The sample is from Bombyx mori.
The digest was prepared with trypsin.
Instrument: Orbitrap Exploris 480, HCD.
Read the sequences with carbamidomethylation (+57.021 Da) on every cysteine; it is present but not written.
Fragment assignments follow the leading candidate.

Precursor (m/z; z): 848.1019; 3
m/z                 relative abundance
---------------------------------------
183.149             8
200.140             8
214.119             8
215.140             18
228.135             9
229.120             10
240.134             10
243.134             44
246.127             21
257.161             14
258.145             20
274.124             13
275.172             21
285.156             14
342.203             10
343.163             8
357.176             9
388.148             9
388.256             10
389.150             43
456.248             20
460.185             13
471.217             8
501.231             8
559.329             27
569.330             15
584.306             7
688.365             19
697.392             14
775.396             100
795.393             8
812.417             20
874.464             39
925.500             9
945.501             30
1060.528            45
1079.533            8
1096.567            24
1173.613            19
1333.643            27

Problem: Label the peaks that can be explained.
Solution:
y2+ +QK 275.172
y3+ +I 388.256
y6+ +EGN 688.365
y7+ +S 775.396
y8+ +V 874.464
y9+ +A 945.501
y10+ +D 1060.528
y11+ +L 1173.613
y12+ +C 1333.643
b2+ +IE 243.134
b3+ +V 342.203
b4+ +N 456.248
b5+ +L 569.330
b6+ +Q 697.392
b7+ +D 812.417
b8+ +I 925.500
b10+ +NG 1096.567
y2-H2O+ 257.161
y2-NH3+ 258.145
b7-NH3+ 795.393
b10-NH3+ 1079.533
a2+ 215.140
internal-NL-CO 200.140
internal-VN 214.119
internal-NL 228.135
internal-EV 229.120
internal-IC-CO 246.127
internal-IC 274.124
internal-ING 285.156
internal-EVN 343.163
internal-LQD 357.176
internal-SEGN 388.148
internal-CLD 389.150
internal-CLDA 460.185
internal-NLQD 471.217

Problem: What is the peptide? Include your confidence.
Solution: IEVNLQDINGICLDAVSEGNIQK
How sure: almost certain, 99%

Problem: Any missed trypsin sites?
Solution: It has none.

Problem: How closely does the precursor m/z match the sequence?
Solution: Error in ppm: +3.7 (calculated m/z 848.0988).